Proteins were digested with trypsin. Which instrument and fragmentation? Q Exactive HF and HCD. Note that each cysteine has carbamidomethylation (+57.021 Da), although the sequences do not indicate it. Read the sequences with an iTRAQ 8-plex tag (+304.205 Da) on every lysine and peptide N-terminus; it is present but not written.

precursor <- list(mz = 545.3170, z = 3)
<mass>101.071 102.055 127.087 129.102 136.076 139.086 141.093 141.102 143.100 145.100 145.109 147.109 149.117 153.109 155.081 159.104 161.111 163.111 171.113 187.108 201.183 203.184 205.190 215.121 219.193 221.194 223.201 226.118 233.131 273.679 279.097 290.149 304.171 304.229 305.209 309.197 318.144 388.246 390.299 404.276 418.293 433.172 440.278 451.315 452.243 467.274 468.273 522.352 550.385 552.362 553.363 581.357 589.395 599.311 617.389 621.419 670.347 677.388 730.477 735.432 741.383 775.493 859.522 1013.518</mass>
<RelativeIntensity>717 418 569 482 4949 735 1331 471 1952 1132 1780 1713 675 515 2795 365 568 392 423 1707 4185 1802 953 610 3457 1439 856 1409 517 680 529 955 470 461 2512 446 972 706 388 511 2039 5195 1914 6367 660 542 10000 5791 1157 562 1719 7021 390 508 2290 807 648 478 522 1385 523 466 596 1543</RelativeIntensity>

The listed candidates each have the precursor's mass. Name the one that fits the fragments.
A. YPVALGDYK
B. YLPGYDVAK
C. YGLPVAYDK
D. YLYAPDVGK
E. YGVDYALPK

The answer is B.

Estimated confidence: confident, 99%
Ion assignments:
ion	m/z
int PG-CO	127.087
Imm-Y	136.076
int PG	155.081
int VA	171.113
int YD	279.097
tag ion	305.209
int PGY	318.144
int PGYD	433.172
a1	440.278
y1	451.315
b1	468.273
y2	522.352
a2	553.363
b2	581.357
y3	621.419
b4	735.432
b6	1013.518